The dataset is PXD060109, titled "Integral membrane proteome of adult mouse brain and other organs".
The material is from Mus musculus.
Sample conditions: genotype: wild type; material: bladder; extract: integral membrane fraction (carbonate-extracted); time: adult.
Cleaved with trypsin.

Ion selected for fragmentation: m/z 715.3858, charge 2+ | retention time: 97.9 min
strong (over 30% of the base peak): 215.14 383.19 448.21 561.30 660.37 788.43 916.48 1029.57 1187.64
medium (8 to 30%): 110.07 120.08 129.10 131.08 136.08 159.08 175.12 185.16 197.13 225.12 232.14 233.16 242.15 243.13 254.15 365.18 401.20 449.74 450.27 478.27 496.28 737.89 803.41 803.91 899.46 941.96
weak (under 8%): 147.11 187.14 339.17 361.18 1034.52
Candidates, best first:
* ELGTIQQVISE(cam)R (prob. 0.75)
Measured neutral mass: 1428.757 Da
Fragment annotation: 131.08 internal-GT-CO, 159.08 internal-GT, 175.12 y1, 215.14 a2, 225.12 b2-H2O, 242.15 internal-IQ, 243.13 b2, 361.18 y2, 383.19 b4-H2O, 401.20 b4, 448.21 y3, 449.74 y7-H2O 2+, 496.28 b5-H2O, 561.30 y4, 660.37 y5, 788.43 y6, 899.46 y7-NH3, 916.48 y7, 1029.57 y8, 1187.64 y10